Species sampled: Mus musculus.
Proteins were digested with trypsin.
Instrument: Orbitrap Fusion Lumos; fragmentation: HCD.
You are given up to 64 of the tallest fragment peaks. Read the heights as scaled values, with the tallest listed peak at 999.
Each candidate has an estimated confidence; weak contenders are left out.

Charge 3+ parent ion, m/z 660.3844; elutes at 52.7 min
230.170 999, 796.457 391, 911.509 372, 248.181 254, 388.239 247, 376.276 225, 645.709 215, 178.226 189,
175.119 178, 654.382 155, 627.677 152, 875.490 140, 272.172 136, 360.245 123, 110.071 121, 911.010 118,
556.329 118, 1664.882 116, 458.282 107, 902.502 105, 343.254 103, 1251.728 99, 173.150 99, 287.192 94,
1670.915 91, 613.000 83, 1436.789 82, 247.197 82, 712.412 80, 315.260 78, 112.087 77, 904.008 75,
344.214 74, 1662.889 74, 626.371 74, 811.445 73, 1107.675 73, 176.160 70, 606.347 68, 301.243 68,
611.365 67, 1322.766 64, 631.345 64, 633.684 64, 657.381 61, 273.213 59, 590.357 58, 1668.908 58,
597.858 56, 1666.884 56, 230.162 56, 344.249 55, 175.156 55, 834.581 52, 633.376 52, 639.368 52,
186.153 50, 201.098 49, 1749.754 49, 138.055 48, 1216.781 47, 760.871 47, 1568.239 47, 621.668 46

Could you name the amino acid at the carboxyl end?
The residue is lysine (K).

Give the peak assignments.
m/z 230.170: intact tag
m/z 287.192: b1
m/z 360.245: a2
m/z 376.276: y1
m/z 388.239: b2
m/z 556.329: b4
m/z 597.858: y7++
m/z 626.371: y8++
m/z 639.368: b5-H2O
m/z 654.382: parent-H2O+++
m/z 657.381: b5
m/z 712.412: y10++
m/z 796.457: y12++
m/z 834.581: y3
m/z 1107.675: y6
m/z 1251.728: y8
m/z 1322.766: y9

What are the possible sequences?
[+229.1629]-GTPATAGSSGETK[+229.1629]K[+229.1629]
Posterior probability: 0.99

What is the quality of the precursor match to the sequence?
The error is +0.5 ppm, given a calculated m/z of 660.3841.

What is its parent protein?
Replication factor C subunit 4 (Rfc4, Q99J62), residues 21 to 34.

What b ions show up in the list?
b1, b2, b4 and b5.